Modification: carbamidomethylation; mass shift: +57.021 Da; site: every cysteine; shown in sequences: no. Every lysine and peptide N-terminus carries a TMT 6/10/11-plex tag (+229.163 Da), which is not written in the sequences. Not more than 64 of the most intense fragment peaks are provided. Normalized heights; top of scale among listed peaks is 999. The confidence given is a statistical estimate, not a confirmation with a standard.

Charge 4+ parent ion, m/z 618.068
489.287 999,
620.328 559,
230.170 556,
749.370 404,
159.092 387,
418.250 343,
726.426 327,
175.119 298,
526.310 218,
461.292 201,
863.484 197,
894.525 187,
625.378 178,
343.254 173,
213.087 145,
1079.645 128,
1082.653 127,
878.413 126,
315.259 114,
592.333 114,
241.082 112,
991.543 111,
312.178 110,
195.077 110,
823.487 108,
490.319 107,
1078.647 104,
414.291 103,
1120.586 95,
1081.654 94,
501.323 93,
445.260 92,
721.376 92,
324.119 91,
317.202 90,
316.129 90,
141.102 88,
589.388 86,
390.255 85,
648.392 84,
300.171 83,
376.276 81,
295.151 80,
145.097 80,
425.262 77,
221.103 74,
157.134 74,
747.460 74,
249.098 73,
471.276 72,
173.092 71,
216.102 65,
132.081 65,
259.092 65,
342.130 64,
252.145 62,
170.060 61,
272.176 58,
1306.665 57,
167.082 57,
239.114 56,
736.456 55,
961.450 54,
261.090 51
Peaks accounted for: {"y(1) +R": 175.119, "y(2) +H": 312.178, "y(3) +L": 425.262, "y(4) +T": 526.310, "y(5) +V": 625.378, "y(6) +T": 726.426, "y(7) +H": 863.484, "y(8) +Q": 991.543, "y(9) +E": 1120.586, "y(10) +W": 1306.665, "b(1) +S": 317.202, "b(2) +T": 418.250, "b(3) +A": 489.287, "b(4) +M": 620.328, "b(5) +E": 749.370, "b(6) +E": 878.413, "y(2)-NH3": 295.151, "b(3)-H2O": 471.276, "b(7)-H2O": 961.450, "a(2)": 390.255, "a(3)": 461.292, "a(4)": 592.333, "a(5)": 721.376, "internal TA-CO": 145.097, "internal TA": 173.092, "internal HT-H2O": 221.103, "internal HT": 239.114, "internal EE-H2O": 241.082, "internal EE": 259.092, "internal ME": 261.090, "internal IW-CO": 272.176, "internal IW": 300.171, "internal WE": 316.129, "imm W": 159.092, "tag ion": 230.170}
Assignment: STAMEETAIWEQHTVTLHR
Estimated probability: 99%
Other possibilities: n/a
Theoretical neutral mass: 2468.2321 Da | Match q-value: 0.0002 | From protein: Tight junction protein 1 (Tjp1, P39447) | Position in protein: 10-28 | Observed mass: 2468.243 Da
Another precursor seems to contribute: IASFVNK (2+), giving y(1) 376.276, b(2) 414.291, y(2) 490.319, b(3) 501.323, y(3) 589.388, b(4) 648.392, y(4) 736.456, b(5) 747.460, y(5) 823.487, y(6) 894.525

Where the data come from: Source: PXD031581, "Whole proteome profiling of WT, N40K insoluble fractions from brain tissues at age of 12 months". Origin (species): Mus musculus. Sample details: run type: fraction series; material: hippocampus; time: 12 months of age; extract: RIPA-insoluble fraction (8 M urea, 2% SDS); tmt mix: wild type and N40K transgenic; fraction: 36. Proteolysis was carried out with trypsin. Recorded with HCD fragmentation (instrument: Q Exactive HF).